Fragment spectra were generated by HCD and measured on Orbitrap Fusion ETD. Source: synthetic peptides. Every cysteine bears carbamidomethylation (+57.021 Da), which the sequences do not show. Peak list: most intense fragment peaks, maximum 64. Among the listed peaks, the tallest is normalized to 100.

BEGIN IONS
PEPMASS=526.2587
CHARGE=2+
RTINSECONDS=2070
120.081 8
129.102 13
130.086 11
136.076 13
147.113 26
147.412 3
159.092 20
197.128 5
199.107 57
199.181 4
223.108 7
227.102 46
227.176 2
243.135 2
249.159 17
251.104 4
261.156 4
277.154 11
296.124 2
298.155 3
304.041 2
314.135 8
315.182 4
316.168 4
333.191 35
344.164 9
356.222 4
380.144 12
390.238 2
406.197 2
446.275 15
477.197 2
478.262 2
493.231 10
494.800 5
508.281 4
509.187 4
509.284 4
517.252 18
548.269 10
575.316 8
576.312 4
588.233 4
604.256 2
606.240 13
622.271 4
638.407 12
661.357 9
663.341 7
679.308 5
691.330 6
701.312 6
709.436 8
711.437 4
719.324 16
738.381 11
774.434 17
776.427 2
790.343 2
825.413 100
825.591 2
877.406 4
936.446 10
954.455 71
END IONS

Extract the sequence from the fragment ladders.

A precursor at m/z 526.2587 with charge 2+ means a neutral mass of 1050.503 Da.

y ladder, read from the C-terminal end, beginning with water plus a proton (19.018):
y1 147.113: +128.095 = K
y2 333.191: +186.078 = W
y3 446.275: +113.084 = L/I
y4 575.316: +129.041 = E
y5 738.381: +163.065 = Y
y6 825.413: +87.032 = S
y7 954.455: +129.042 = E
Final y -> MH+: 97.06 = P

b series, reading in from the N-terminus, initial value a proton (1.007):
b2 227.102: +226.095 = maybe E + P; order not shown
b3 314.135: +87.033 = S
b4 477.197: +163.062 = Y
b5 606.240: +129.043 = E
b6 719.324: +113.084 = L/I
The whole peptide (MH+ - H2O) lies 314.18 above the last b ion, matching maybe K + W; order not shown

The peptide assignment is PESYELWK, for which the calculated mass is 1050.502 Da. The ladders do not distinguish L from I.

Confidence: confident, 99%
Fragment matches: 129.102 y(1)-H2O; 130.086 y(1)-NH3; 136.076 imm Y; 147.113 y(1); 159.092 imm W; 199.107 a(2); 223.108 internal SY-CO; 227.102 b(2); 243.135 internal EL; 251.104 internal SY; 296.124 b(3)-H2O; 314.135 b(3); 315.182 y(2)-H2O; 316.168 y(2)-NH3; 333.191 y(2); 380.144 internal ESY; 406.197 internal YEL; 446.275 y(3); 477.197 b(4); 493.231 internal SYEL; 509.187 internal ESYE; 517.252 p-H2O^2; 575.316 y(4); 576.312 y(4) iso1; 588.233 b(5)-H2O; 606.240 b(5); 691.330 a(6); 701.312 b(6)-H2O; 719.324 b(6); 738.381 y(5); 825.413 y(6); 936.446 y(7)-H2O; 954.455 y(7)